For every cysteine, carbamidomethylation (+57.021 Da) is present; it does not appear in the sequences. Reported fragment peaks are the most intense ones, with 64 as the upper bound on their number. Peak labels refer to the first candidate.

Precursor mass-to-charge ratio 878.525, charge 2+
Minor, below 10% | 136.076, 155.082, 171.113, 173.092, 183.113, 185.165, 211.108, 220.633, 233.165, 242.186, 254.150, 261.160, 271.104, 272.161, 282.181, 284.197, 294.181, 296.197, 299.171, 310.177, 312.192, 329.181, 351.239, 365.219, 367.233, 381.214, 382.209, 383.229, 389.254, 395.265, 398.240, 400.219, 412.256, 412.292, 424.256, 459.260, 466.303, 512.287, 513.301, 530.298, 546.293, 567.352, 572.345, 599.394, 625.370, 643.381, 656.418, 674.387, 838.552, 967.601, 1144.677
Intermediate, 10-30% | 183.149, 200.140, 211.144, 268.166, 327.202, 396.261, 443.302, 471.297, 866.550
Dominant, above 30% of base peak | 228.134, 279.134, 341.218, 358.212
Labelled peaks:
279.134	y2
546.293	y5
674.387	y6
1144.677	y10
228.134	b2
341.218	b3
459.260	y8-NH3++
211.108	b2-NH3
200.140	a2
155.082	internal PG
171.113	internal VA
173.092	internal AT
183.149	internal PL-CO
211.144	internal PL
233.165	internal LF-CO
242.186	internal LK
254.150	internal VAT-H2O
261.160	internal LF
268.166	internal PGI
272.161	internal VAT
284.197	internal LVA
294.181	internal TPL-H2O
312.192	internal TPL
327.202	internal NLV
358.212	internal PLF
365.219	internal PGIP
383.229	internal ATPL
389.254	internal FLK
396.261	internal LKPG
398.240	internal NLVA
471.297	internal PLFL
599.394	internal PLFLK
136.076	imm(Y)
Peptide: LNLVATPLFLKPGIPY
Assignment confidence: 40%
Other possibilities: another sequence or form - 60%
Observed mass: 1755.035 Da

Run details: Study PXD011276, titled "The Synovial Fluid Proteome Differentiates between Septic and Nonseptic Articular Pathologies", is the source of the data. The sample was taken from Equus caballus. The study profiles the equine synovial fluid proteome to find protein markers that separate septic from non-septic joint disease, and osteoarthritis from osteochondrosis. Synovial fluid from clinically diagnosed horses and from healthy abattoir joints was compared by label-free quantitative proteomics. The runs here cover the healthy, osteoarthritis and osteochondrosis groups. Experimental condition: material: synovial fluid; health: osteoarthritis; extract: ProteoMiner low-abundance protein enrichment, on-bead tryptic digest. The protease here was trypsin. Recorded on Q Exactive.